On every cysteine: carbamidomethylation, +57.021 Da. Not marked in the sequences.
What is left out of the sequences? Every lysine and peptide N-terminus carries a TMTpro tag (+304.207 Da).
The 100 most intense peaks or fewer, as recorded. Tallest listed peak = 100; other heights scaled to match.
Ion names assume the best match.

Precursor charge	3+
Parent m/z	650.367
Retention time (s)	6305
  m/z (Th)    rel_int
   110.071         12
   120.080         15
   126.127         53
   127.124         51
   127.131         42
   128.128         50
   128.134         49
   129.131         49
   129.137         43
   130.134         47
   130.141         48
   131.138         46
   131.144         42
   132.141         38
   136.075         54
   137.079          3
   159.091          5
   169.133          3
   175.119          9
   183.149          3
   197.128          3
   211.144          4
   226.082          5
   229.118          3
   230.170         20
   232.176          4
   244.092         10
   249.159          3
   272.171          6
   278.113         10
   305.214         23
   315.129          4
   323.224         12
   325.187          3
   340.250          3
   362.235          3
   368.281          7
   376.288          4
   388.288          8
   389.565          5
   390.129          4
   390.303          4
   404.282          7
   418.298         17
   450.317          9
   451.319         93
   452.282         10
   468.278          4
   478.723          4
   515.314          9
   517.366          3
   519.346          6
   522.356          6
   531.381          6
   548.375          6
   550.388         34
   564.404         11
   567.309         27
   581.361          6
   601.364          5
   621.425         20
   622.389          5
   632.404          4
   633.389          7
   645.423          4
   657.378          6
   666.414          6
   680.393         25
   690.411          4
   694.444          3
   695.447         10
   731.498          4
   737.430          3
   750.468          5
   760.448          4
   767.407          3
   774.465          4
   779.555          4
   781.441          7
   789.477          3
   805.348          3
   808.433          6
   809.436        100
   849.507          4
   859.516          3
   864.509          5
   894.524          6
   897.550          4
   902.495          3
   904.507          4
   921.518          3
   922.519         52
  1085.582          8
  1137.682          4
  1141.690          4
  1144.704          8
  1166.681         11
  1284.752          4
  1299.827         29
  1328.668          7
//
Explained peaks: 451.32 = y1+ +K | 550.39 = y2+ +V | 621.43 = y3+ +A | 750.47 = y4+ +E | 864.51 = y5+ +N | 452.28 = b1+ +F | 567.31 = b2+ +D | 680.39 = b3+ +L | 809.44 = b4+ +E | 922.52 = b5+ +L | 1085.58 = b6+ +Y | 1328.67 = b8+ +NE | 904.51 = b5-H2O+ | 781.44 = a4+ | 894.52 = a5+ | 226.08 = int(NE-H2O) | 229.12 = int(DL) | 244.09 = int(NE) | 278.11 = int(YN) | 315.13 = int(NEA) | 120.08 = F immonium | 136.08 = Y immonium | 305.21 = intact tag | 126.13 = tag reporter | 127.12 = tag reporter | 127.13 = tag reporter | 128.13 = tag reporter | 128.13 = tag reporter | 129.13 = tag reporter | 129.14 = tag reporter | 130.13 = tag reporter | 130.14 = tag reporter | 131.14 = tag reporter | 131.14 = tag reporter | 132.14 = tag reporter | 137.08 = Y immonium iso1
First choice: FDLELYNEAVK
Match confidence: confident, 99%
Not ruled out: none in contention
PTMs: only the fixed ones; Elemental formula: C78[13C]14H143N15[15N]4O26; Monoisotopic mass: 1948.0803 Da; Matched intensity: 74%; Bond coverage: 10 of 10; Source protein: Replication protein A 14 kDa subunit (Rpa3, Q9CQ71); Protein's organism: Mus musculus; Observed mass: 1948.079 Da; Order taken from the database: none

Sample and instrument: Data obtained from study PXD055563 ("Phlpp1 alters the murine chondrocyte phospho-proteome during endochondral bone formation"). The sample originates from Mus musculus. Conditions of this sample: material: chondrocytes; extract: total protein (unenriched); fraction: 05. Peptides were generated by digestion with trypsin. The mass spectrometer used for acquisition was Orbitrap Fusion Lumos.